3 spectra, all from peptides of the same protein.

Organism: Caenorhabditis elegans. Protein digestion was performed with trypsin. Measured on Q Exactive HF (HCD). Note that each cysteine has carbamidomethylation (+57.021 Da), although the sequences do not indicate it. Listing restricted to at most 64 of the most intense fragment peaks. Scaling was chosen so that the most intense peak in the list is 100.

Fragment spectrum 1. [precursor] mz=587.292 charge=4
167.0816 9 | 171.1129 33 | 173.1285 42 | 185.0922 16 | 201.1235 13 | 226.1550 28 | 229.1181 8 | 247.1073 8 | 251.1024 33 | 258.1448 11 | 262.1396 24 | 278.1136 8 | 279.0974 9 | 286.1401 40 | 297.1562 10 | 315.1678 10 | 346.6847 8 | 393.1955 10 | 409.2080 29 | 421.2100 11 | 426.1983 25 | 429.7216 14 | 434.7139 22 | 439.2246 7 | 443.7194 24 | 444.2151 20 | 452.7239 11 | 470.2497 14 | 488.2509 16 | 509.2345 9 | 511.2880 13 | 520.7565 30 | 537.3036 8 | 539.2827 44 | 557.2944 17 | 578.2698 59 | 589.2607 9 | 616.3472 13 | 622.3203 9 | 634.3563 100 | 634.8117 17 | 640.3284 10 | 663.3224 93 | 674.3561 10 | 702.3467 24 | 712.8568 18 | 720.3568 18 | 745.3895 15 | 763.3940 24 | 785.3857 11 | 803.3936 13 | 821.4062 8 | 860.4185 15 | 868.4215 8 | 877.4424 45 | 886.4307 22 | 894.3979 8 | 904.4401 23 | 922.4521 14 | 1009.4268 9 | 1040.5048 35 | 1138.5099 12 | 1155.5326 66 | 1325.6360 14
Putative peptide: EGKEIYTTVGIDYNEPKFDK
How sure: 0.99
Peaks accounted for: GI internal (171.1129), TV-CO internal (173.1285), TV internal (201.1235), PK internal (226.1550), ID internal (229.1181), DY-CO internal (251.1024), KE internal (258.1448), y2 (262.1396), YN internal (278.1136), DY internal (279.0974), GID internal (286.1401), b3-H2O (297.1562), b3 (315.1678), y3 (409.2080), b4-H2O (426.1983), y7^2 (439.2246), b8-H2O^2 (452.7239), PKFD internal (488.2509), y8^2 (520.7565), y4 (537.3036), b5-H2O (539.2827), b5 (557.2944), y9^2 (578.2698), y5-H2O (616.3472), y5 (634.3563), y10^2 (634.8117), y11^2 (663.3224), b6-H2O (702.3467), y12^2 (712.8568), b6 (720.3568), y6-H2O (745.3895), y6 (763.3940), b7-H2O (803.3936), b7 (821.4062), y7-NH3 (860.4185), y7 (877.4424), y15-H2O^2 (886.4307), b8-H2O (904.4401), b8 (922.4521), y8 (1040.5048), y9-NH3 (1138.5099), y9 (1155.5326), y11 (1325.6360)

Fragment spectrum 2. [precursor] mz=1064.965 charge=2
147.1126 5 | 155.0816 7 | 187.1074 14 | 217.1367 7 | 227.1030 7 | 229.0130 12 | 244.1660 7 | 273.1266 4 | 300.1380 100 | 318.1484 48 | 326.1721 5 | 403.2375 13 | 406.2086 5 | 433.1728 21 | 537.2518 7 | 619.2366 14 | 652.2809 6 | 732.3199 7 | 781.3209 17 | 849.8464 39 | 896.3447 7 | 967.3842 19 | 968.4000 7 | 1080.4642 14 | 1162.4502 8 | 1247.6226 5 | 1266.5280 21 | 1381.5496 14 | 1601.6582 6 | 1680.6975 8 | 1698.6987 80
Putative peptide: VSMIPGYDGEIADEDMCVK
How sure: 0.99
Peaks accounted for: y1 (147.1126), PG internal (155.0816), b2 (187.1074), b3-H2O (300.1380), b3 (318.1484), y3 (406.2086), PGYD internal (433.1728), y4 (537.2518), PGYDGE internal (619.2366), y5 (652.2809), y6 (781.3209), y15^2 (849.8464), y7 (896.3447), y8 (967.3842), y9 (1080.4642), y11 (1266.5280), y12 (1381.5496), y14 (1601.6582), y15-H2O (1680.6975), y15 (1698.6987)

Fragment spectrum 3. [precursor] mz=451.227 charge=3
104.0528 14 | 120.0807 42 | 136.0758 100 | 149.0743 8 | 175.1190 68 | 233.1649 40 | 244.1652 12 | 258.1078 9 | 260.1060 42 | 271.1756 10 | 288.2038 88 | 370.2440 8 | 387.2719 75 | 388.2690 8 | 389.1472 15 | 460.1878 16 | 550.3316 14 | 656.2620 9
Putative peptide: MQEALDNYVIR
How sure: 0.99
Peaks accounted for: M immonium (104.0528), Y immonium (136.0758), y1 (175.1190), QE internal (258.1078), b2 (260.1060), y2-NH3 (271.1756), y2 (288.2038), y3-NH3 (370.2440), y3 (387.2719), b3 (389.1472), b4 (460.1878), y4 (550.3316)

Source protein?
Propionyl-CoA carboxylase alpha chain, mitochondrial (pcca-1, Q19842).

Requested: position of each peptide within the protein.
EGKEIYTTVGIDYNEPKFDK (32-51), VSMIPGYDGEIADEDMCVK (175-193), MQEALDNYVIR (452-462).

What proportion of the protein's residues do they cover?
Covered residues: 50/724 (7%).